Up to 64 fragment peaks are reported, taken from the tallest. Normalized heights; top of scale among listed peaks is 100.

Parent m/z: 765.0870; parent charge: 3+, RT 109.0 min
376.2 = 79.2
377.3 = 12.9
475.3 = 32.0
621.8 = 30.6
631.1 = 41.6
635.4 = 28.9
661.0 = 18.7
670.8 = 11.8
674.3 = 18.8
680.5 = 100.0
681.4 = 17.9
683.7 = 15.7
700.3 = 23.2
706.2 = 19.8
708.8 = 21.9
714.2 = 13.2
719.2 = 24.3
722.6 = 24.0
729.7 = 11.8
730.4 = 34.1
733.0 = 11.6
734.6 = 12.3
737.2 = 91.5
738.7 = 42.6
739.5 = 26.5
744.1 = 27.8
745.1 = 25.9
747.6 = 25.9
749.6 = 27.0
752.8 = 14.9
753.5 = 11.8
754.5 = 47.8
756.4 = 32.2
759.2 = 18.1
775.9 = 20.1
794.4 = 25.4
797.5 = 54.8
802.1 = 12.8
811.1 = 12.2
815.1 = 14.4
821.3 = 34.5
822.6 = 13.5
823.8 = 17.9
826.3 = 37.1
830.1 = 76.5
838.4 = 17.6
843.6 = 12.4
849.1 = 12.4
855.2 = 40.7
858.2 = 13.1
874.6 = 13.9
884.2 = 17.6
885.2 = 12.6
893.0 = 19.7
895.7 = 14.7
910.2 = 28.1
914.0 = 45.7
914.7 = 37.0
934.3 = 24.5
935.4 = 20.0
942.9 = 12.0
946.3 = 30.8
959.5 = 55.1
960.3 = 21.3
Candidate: (+229.16)-SGSTVTAEIQGVIDAC(+57.02)VK(+229.16)
Confidence: high, 90%
Modifications: a TMT 6/10/11-plex tag on the N-terminus, carbamidomethylation on C16 and a TMT 6/10/11-plex tag on K18 | Chemical formula: C92[13C]8H171N23[15N]2O33S | Explained intensity: 40% | Backbone bonds with an ion: 7 of 17 | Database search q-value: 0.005 | Protein: AP-3 complex subunit mu-2 (Ap3m2, Q8R2R9) | Residues: 194-211 | Precursor neutral mass: 2292.239 Da | Residues whose order the peaks leave open: S1-G11
Marked peaks: {"376.2": "y1 +K(+229.16)", "475.3": "y2 +V", "635.4": "y3 +C(+57.02)", "706.2": "y4 +A", "821.3": "y5 +D", "934.3": "y6 +I", "631.1": "b11++", "680.5": "b12++ +V", "737.2": "b13++ +I", "794.4": "b14++ +D", "830.1": "b15++ +A", "910.2": "b16++ +C(+57.02)", "959.5": "b17++ +V", "621.8": "b11-H2O++", "759.2": "parent-H2O+++", "377.3": "y1 isotope"}

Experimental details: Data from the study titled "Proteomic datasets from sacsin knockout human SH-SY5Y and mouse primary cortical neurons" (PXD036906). The sample derives from Mus musculus. Peptides were generated by digestion with trypsin. Fragmented using CID. MS2 resolution: low (0.5 m/z tolerance).